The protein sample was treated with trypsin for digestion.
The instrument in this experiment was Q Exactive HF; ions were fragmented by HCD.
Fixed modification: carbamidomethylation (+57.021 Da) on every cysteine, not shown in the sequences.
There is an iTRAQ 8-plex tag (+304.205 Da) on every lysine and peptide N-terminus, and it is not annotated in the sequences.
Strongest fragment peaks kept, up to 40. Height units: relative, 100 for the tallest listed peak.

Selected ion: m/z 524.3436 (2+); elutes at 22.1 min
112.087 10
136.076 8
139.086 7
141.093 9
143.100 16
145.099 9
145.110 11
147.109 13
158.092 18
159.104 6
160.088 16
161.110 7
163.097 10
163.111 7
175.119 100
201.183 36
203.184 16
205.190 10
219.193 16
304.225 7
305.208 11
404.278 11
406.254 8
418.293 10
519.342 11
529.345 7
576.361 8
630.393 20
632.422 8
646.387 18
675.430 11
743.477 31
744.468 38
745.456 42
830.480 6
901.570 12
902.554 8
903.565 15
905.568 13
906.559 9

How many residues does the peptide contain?
7 residues in total.

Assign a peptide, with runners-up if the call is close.
ITGVVVR
Confidence: secure

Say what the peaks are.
{"112.09": "immonium R-NH3", "158.09": "y1-NH3+", "175.12": "y1+", "418.29": "b1+", "519.34": "b2+", "529.35": "y5+", "576.36": "b3+", "630.39": "y6+", "675.43": "b4+"}

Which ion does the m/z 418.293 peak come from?
You are looking at b1+ at m/z 418.293, which corresponds to the first residue (I), charge 1+.

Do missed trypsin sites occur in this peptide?
No, none.